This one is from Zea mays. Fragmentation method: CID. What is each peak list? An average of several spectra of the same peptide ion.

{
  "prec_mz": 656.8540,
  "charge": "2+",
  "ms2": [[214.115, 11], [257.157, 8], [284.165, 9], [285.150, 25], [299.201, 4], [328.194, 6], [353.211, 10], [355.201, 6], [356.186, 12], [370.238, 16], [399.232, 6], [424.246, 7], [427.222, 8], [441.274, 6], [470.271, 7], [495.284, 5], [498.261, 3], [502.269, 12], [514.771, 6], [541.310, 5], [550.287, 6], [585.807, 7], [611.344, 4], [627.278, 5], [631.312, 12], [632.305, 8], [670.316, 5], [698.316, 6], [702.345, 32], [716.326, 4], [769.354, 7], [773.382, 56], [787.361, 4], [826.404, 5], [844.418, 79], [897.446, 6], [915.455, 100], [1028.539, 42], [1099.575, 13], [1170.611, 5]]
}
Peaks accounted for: {"y9": 915.455, "y8": 844.418, "y7": 773.382, "y10": 1028.539, "y6": 702.345, "b4": 285.150, "y11": 1099.575, "y4": 502.269, "y5": 631.312, "b3": 214.115, "y2": 284.165, "a4": 257.157, "y5 iso1": 632.305, "y12^2": 585.807, "y9-H2O": 897.446, "y3": 355.201, "y10^2": 514.771, "y11^2": 550.287, "y8-H2O": 826.404, "y12": 1170.611, "b8": 611.344}
Sequence: AAAALAAAAEFAHK (99%)
PTMs: none; Share of listed intensity explained: 78%; Order not fixed by the main ion series: H13-K14